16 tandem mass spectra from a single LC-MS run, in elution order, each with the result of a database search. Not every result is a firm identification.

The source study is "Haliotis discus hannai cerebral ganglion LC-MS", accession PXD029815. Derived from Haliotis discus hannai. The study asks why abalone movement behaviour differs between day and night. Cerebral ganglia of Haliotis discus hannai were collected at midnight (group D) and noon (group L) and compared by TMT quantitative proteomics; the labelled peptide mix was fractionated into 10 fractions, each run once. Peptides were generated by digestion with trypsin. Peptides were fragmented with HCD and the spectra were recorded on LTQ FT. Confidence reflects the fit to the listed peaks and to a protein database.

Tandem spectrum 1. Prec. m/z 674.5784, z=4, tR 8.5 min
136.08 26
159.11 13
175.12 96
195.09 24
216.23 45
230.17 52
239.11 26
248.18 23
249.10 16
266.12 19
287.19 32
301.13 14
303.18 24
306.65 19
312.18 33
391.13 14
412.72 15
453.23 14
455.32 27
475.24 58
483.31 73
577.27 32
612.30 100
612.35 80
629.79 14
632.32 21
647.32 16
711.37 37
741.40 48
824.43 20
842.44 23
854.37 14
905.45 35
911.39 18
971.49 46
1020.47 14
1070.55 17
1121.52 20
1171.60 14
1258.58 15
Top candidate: [+229.1629]-GPVEETEVTHQHTDGHVHYHR selected as M+1 [90%] / [+229.1629]-GPVEETEVTHQ[+0.9840]HTDGHVHYHR [5%]
Molecular formula: C113[13C]4H173N36[15N]O37
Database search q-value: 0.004
Identified fragments (best match):
136.08 → Y immonium
175.12 → y1
195.09 → internal GH
230.17 → whole tag
239.11 → internal TH
266.12 → internal HQ
287.19 → b1
301.13 → internal HY
306.65 → y4(2+)
312.18 → y2
453.23 → y7(2+)
455.32 → a3
475.24 → y3
483.31 → b3
612.30 → y4
612.35 → b4
629.79 → y10(2+)
711.37 → y5
741.40 → b5
824.43 → b6-H2O
842.44 → b6
905.45 → y7
971.49 → b7
1020.47 → y8
1070.55 → b8
1121.52 → y9
1171.60 → b9
1258.58 → y10

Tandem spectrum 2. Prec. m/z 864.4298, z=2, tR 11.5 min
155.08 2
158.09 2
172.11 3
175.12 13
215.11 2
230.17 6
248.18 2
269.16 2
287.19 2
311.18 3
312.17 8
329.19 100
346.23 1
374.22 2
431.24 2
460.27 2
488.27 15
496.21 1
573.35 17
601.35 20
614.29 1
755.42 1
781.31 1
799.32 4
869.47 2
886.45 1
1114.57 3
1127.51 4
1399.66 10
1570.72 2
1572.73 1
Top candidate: [+229.1629]-GSGGIPGNSGTP[+15.9949]GDPGR [70%]
Identified fragments:
155.08 → internal PG
158.09 → y1-NH3
175.12 → y1
215.11 → y2-NH3
230.17 → whole tag
287.19 → b1
311.18 → y3-H2O
312.17 → y3-NH3
329.19 → y3
346.23 → a2
374.22 → b2
431.24 → b3
460.27 → a4
488.27 → b4
573.35 → a5
601.35 → b5
614.29 → y6
755.42 → b7
869.47 → b8
1114.57 → b11
1127.51 → y12
1399.66 → b14

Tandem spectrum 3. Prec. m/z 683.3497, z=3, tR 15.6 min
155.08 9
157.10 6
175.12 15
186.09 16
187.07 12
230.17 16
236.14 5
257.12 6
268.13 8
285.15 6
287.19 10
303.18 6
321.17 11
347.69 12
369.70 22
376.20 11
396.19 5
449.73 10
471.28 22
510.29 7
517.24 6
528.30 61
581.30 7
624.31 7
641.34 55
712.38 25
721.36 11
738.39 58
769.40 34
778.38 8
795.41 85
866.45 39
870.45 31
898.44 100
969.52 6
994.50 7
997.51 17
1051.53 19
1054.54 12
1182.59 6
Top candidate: [+229.1629]-GPSGPSGEVGQAGPPGP[+15.9949]AGAR [50%]
Identified fragments:
155.08 → internal GP
157.10 → internal VG
175.12 → y1
186.09 → internal GQ
187.07 → internal GE
230.17 → whole tag
257.12 → internal GQA
268.13 → internal PGP[+15.9949]
285.15 → internal VGQ
287.19 → b1
303.18 → y3
321.17 → y7(2+)
369.70 → y8(2+)
396.19 → internal PGP[+15.9949]AG
471.28 → b3
510.29 → b4-H2O
528.30 → b4
624.31 → y7-NH3
641.34 → y7
712.38 → b6
721.36 → y8-NH3
738.39 → y8
769.40 → b7
778.38 → y9-NH3
795.41 → y9
866.45 → y10
870.45 → a8
898.44 → b8
969.52 → a9
994.50 → y11
997.51 → b9
1051.53 → y12
1054.54 → b10
1182.59 → b11

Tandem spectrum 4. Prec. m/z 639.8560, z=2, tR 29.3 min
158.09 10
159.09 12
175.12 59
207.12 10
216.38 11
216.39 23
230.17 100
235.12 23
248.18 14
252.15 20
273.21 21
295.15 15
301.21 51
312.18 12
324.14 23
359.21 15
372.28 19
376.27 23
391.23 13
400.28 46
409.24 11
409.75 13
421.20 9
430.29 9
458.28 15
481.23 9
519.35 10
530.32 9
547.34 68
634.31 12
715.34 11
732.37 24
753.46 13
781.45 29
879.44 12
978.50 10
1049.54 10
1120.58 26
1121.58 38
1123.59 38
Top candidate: [+229.1629]-AVFPHWHR [99%]
Molecular formula: C59[13C]4H88N17[15N]O11
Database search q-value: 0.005
Identified fragments:
158.09 → y1-NH3
159.09 → W immonium
175.12 → y1
207.12 → internal PH-CO
230.17 → whole tag
235.12 → internal PH
273.21 → a1
295.15 → y2-NH3
301.21 → b1
312.18 → y2
324.14 → internal HW
372.28 → a2
391.23 → b5(2+)
400.28 → b2
421.20 → internal PHW
481.23 → y3-NH3
519.35 → a3
547.34 → b3
715.34 → y5-NH3
732.37 → y5
753.46 → a5
781.45 → b5
879.44 → y6
978.50 → y7

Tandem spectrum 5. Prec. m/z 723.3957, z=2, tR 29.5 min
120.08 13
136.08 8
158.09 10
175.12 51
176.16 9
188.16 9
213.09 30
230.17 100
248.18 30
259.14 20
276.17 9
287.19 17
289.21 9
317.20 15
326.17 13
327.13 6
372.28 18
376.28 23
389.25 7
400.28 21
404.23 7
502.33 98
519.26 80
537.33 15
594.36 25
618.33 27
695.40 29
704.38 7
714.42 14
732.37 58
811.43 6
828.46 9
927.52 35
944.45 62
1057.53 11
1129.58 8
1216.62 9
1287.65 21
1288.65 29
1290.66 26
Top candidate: [+229.1629]-SSDVNPDIITR [99%]
Molecular formula: C58[13C]4H105N16[15N]O22
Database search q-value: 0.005
Identified fragments:
158.09 → y1-NH3
175.12 → y1
213.09 → internal PD
230.17 → whole tag
259.14 → y2-NH3
276.17 → y2
289.21 → a1
317.20 → b1
326.17 → internal PDI
327.13 → internal NPD
389.25 → y3
404.23 → b2
502.33 → y4
519.26 → b3
618.33 → b4
704.38 → a5
714.42 → y6
732.37 → b5
828.46 → y7
927.52 → y8
944.45 → b7
1057.53 → b8
1129.58 → y10

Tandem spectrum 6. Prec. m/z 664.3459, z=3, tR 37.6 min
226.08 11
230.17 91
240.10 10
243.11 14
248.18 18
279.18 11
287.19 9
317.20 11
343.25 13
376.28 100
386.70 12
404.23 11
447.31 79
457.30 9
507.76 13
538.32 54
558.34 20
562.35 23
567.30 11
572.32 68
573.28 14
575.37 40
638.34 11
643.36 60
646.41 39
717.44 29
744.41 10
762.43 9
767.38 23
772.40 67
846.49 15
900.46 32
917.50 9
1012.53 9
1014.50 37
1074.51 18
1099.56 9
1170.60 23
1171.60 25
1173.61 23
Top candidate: [+229.1629]-GPPGPPGQPGPQGFQGMR [50%]
Identified fragments:
230.17 → whole tag
287.19 → b1
538.32 → b4
900.46 → b8-NH3
917.50 → b8
1074.51 → y10

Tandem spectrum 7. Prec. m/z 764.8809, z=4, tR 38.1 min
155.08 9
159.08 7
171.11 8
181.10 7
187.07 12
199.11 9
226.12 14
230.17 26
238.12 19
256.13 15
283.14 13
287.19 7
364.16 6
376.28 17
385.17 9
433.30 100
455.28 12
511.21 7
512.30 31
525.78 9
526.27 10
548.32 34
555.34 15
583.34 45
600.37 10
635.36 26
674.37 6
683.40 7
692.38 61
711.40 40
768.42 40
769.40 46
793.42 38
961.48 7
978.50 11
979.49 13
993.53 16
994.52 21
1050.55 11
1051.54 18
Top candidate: [+229.1629]-GPAGAQGPQ[+0.9840]GPTGLSGPTGEMGQTGSDGK[+229.1629] [40%] / [+229.1629]-GPAGAQGPQGPTGLSGPTGEMGQ[+0.9840]TGSDGK[+229.1629] [40%] / [+229.1629]-GPAGAQGPQGPTGLSGPTGEMGQTGSDGK[+229.1629] selected as M+1 [10%]
Identified fragments (best match):
155.08 → internal GP
159.08 → internal TG
171.11 → internal GL
181.10 → internal PT-H2O
187.07 → internal Q[+0.9840]G
199.11 → internal PT
226.12 → internal PAG
230.17 → whole tag
238.12 → internal GPT-H2O
256.13 → internal GPT
283.14 → internal QGP
287.19 → b1
376.28 → y1
385.17 → internal Q[+0.9840]GPT
433.30 → y2
455.28 → b3
512.30 → b4
548.32 → y3
555.34 → a5
583.34 → b5
635.36 → y4
674.37 → y5-H2O
683.40 → a6
692.38 → y5
711.40 → b6
768.42 → b7
793.42 → y6
961.48 → y8-NH3
978.50 → y8
994.52 → b9
1051.54 → b10

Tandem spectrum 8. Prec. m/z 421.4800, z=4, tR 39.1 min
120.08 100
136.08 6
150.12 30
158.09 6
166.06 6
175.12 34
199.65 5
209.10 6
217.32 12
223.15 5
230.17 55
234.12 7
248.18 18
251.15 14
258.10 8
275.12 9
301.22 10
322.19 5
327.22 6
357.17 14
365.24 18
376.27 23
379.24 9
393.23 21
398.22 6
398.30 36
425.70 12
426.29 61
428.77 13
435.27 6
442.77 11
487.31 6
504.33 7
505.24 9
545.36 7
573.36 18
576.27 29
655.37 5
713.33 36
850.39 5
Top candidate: [+229.1629]-PVFFLHHANTDR [99%]
Molecular formula: C75[13C]4H116N21[15N]O19
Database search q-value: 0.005
Identified fragments:
120.08 → F immonium
158.09 → y1-NH3
175.12 → y1
209.10 → internal HA
223.15 → internal LH-CO
230.17 → whole tag
251.15 → internal LH
275.12 → internal HH
327.22 → b1
357.17 → y6(2+)
398.22 → internal FLH
398.30 → a2
425.70 → y7(2+)
426.29 → b2
505.24 → y4
545.36 → a3
573.36 → b3
576.27 → y5
713.33 → y6
850.39 → y7

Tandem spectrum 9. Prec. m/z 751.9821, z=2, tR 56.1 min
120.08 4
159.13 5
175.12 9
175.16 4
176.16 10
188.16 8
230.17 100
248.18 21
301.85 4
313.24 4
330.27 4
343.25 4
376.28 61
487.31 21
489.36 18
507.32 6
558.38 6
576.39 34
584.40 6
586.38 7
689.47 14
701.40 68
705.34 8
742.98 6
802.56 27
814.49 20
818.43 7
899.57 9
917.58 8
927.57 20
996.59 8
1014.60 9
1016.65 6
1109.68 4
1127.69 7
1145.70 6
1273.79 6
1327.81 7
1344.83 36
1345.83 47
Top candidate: [+229.1629]-KEVDLLSLK[+229.1629] [65%] / K[+229.1629]EVDLLSLK[+229.1629] [35%]
Identified fragments (best match):
230.17 → whole tag
330.27 → a1
376.28 → y1
487.31 → b2
489.36 → y2
558.38 → a3
576.39 → y3
586.38 → b3
689.47 → y4
701.40 → b4
742.98 → prec-H2O(2+)
802.56 → y5
814.49 → b5
899.57 → y6-H2O
917.58 → y6
927.57 → b6
996.59 → b7-H2O
1014.60 → b7
1016.65 → y7
1109.68 → b8-H2O
1127.69 → b8
1145.70 → y8

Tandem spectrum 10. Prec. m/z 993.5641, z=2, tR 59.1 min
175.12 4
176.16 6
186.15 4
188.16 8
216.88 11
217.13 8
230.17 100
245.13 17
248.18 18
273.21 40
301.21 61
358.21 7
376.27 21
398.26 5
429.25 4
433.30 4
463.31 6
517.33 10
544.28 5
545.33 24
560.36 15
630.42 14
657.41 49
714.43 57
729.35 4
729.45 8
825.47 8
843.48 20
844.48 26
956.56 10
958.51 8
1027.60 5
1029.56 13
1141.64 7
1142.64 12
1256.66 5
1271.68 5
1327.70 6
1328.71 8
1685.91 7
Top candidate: [+229.1629]-APFIADNAIEGPPSK[+229.1629] selected as M+1 [99%]
Molecular formula: C85[13C]8H147N19[15N]2O26
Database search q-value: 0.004
Identified fragments:
217.13 → internal PF-CO
230.17 → whole tag
245.13 → internal PF
273.21 → a1
301.21 → b1
358.21 → internal PFI
376.27 → y1
398.26 → b2
429.25 → internal PFIA
463.31 → y2
517.33 → a3
544.28 → internal PFIAD
545.33 → b3
560.36 → y3
657.41 → y4
714.43 → y5
729.45 → b5
825.47 → y6-H2O
843.48 → y6
844.48 → b6
956.56 → y7
958.51 → b7
1027.60 → y8
1029.56 → b8
1141.64 → y9
1142.64 → b9
1256.66 → y10
1271.68 → b10
1327.70 → y11
1328.71 → b11

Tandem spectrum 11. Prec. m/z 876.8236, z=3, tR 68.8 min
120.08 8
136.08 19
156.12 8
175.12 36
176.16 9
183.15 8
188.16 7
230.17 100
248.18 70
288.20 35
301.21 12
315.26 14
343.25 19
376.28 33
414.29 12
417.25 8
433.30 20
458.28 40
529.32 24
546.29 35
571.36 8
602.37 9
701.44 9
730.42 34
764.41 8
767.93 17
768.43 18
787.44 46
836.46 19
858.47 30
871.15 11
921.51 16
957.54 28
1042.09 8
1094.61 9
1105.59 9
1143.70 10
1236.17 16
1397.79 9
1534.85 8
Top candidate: [+229.1629]-LDITDAVHHLH[+15.9949]LK[+229.1629]DEEIR [65%]
Identified fragments:
175.12 → y1
230.17 → whole tag
288.20 → y2
315.26 → a1
343.25 → b1
417.25 → y3
458.28 → b2
546.29 → y4
571.36 → b3
767.93 → y10(2+)
768.43 → y10(2+) 13C
787.44 → b5
836.46 → y11(2+)
858.47 → b6
871.15 → prec-NH3(3+)
921.51 → y13(2+)
957.54 → b7
1042.09 → b14(2+)
1094.61 → b8
1397.79 → y9
1534.85 → y10

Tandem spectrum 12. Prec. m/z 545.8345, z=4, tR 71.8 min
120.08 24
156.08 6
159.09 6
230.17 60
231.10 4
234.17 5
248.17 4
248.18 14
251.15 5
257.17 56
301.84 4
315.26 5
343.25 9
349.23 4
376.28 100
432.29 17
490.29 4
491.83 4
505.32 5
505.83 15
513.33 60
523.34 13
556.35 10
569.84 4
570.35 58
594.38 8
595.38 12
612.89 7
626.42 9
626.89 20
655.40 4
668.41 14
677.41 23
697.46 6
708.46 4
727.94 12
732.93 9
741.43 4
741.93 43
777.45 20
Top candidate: [+229.1629]-LYK[+229.1629]FEITEALHK[+229.1629] selected as M+1 [99%]
Molecular formula: C95[13C]12H170N19[15N]3O25
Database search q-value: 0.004
Identified fragments:
120.08 → F immonium
230.17 → whole tag
231.10 → internal TE
251.15 → internal LH
257.17 → y2(2+)
315.26 → a1
343.25 → b1
349.23 → y4(2+)
376.28 → y1
432.29 → b3(2+)
505.83 → b4(2+)
513.33 → y2
570.35 → b5(2+)
626.42 → y3
626.89 → b6(2+)
668.41 → b7-H2O(2+)
677.41 → b7(2+)
697.46 → y4
732.93 → b8-H2O(2+)
741.93 → b8(2+)
777.45 → b9(2+)

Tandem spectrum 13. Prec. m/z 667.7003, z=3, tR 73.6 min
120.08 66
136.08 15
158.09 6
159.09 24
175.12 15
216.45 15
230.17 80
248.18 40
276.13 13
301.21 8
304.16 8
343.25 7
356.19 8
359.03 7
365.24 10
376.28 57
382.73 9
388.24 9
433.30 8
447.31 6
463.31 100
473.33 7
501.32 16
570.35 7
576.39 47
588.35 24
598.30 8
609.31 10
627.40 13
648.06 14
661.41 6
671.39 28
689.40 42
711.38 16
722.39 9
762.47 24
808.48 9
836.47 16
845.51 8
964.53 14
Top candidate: [+229.1629]-ASLSTFQQM[+15.9949]WISK[+229.1629] [99%]
Molecular formula: C85[13C]8H147N19[15N]2O25S
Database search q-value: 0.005
Identified fragments:
120.08 → F immonium
159.09 → W immonium
230.17 → whole tag
276.13 → internal FQ
301.21 → b1
376.28 → y1
388.24 → b2
463.31 → y2
473.33 → a3
501.32 → b3
570.35 → b4-H2O
576.39 → y3
588.35 → b4
661.41 → a5
671.39 → b5-H2O
689.40 → b5
762.47 → y4
808.48 → a6
836.47 → b6
845.51 → y5-CH4SO
964.53 → b7

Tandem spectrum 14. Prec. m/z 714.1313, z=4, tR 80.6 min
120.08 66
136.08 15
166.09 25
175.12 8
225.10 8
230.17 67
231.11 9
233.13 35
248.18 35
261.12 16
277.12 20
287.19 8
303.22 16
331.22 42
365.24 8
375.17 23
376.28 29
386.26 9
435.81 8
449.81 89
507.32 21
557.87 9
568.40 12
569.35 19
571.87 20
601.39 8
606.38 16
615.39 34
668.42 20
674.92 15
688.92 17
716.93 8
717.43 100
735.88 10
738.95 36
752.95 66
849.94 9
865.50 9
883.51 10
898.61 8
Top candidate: [+229.1629]-TPLK[+229.1629]PFSFGAPYNLNSHTQEF [90%]
Molecular formula: C128[13C]8H199N29[15N]2O36
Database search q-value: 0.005
Identified fragments:
120.08 → F immonium
136.08 → Y immonium
166.09 → y1
225.10 → internal SH
230.17 → whole tag
233.13 → internal PY-CO
261.12 → internal PY
277.12 → y2-H2O
303.22 → a1
331.22 → b1
375.17 → internal PYN
449.81 → b4(2+)
568.40 → internal PLK[+229.1629]
571.87 → b6(2+)
606.38 → b7-H2O(2+)
615.39 → b7(2+)
688.92 → b8(2+)
717.43 → b9(2+)
752.95 → b10(2+)
898.61 → b4

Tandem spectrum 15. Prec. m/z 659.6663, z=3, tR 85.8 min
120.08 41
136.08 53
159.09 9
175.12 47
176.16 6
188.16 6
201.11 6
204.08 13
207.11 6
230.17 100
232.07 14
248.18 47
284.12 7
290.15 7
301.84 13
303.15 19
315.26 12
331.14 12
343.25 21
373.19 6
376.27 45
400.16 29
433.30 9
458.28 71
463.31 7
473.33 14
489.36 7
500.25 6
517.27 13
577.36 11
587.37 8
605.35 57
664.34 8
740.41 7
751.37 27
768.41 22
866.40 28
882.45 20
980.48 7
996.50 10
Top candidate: [+229.1629]-LDFYNNLDSFNLDR selected as M+2 [99%]
Molecular formula: C86[13C]4H132N21[15N]O28
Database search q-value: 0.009
Identified fragments:
120.08 → F immonium
136.08 → Y immonium
175.12 → y1
230.17 → whole tag
290.15 → y2
315.26 → a1
343.25 → b1
458.28 → b2
500.25 → y4-NH3
517.27 → y4
577.36 → a3
605.35 → b3
664.34 → y5
740.41 → a4
751.37 → y6
768.41 → b4
866.40 → y7
882.45 → b5
996.50 → b6

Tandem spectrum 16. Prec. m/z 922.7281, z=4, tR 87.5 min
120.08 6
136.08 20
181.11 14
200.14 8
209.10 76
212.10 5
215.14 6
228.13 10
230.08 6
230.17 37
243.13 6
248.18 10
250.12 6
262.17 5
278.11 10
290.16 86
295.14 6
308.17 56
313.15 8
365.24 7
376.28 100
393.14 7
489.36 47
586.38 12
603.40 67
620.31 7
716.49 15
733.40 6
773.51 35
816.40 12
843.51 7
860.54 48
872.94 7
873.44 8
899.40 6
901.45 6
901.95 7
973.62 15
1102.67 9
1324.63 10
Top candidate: [+229.1629]-HAVPNTLFDYEDLGYNYDNLEISGLNLK[+229.1629] selected as M+2 [85%]
Molecular formula: C162[13C]8H255N37[15N]2O52
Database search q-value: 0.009
Identified fragments:
120.08 → F immonium
136.08 → Y immonium
200.14 → internal NL-CO
212.10 → internal PN
215.14 → internal TL
228.13 → internal NL
230.08 → internal DN
230.17 → whole tag
243.13 → internal LE
250.12 → internal YN-CO
278.11 → internal YN
295.14 → internal PNT-H2O
313.15 → internal PNT
376.28 → y1
393.14 → internal NYD
489.36 → y2
586.38 → y3-NH3
603.40 → y3
716.49 → y4
773.51 → y5
816.40 → b12(2+)
843.51 → y6-NH3
860.54 → y6
872.94 → b13(2+)
873.44 → b13(2+) 13C
901.45 → b14(2+)
901.95 → b14(2+) 13C
973.62 → y7
1102.67 → y8